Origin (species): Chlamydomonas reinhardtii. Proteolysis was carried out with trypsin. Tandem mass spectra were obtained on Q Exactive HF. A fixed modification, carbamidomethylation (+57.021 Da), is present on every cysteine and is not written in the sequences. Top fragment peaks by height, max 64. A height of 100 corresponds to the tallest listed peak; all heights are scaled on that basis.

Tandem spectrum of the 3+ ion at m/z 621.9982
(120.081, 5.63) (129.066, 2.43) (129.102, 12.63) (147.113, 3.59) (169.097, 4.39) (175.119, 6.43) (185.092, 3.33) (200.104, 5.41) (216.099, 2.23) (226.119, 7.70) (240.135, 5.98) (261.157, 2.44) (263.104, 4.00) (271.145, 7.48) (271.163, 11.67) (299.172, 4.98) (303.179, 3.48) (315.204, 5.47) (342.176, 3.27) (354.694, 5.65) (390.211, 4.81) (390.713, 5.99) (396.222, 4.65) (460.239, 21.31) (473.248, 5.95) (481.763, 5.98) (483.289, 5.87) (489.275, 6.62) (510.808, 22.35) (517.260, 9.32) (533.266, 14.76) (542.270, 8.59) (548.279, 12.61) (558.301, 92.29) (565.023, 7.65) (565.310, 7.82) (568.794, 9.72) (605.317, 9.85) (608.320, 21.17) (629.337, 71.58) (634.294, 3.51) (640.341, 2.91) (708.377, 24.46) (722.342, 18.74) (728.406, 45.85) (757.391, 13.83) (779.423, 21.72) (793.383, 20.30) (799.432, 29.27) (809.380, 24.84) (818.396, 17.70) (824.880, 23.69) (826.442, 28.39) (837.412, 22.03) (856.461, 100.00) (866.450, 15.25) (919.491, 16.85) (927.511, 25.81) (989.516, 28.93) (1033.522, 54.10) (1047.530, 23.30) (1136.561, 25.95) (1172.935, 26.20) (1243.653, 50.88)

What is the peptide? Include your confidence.
- GRPPASAAAGTAGAVAPASAGR - 99%

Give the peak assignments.
- 129.07: AG internal
- 169.10: PA internal
- 175.12: y1
- 200.10: AAG internal
- 216.10: SAG internal
- 240.14: b5^2
- 271.15: y6-NH3^2
- 299.17: AGAV internal
- 303.18: y3
- 354.69: b8^2
- 390.21: y4
- 460.24: b11-H2O^2
- 533.27: b13^2
- 558.30: y6
- 568.79: b14^2
- 605.32: y15-H2O^2
- 629.34: y7
- 708.38: b8
- 728.41: y8
- 779.42: b9
- 799.43: y9
- 856.46: y10
- 919.49: b11-H2O
- 927.51: y11
- 1047.53: b13-H2O
- 1136.56: b14

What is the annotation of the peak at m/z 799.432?
For m/z 799.432, the assignment is y9: the last 9 residues (AVAPASAGR), charge 1+.

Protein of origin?
Uncharacterized protein (CHLRE_19g750147v5, A0A2K3CNC6), residues 108 to 129.

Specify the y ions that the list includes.
y1, y3, y4, y6, y7, y8, y9, y10 and y11.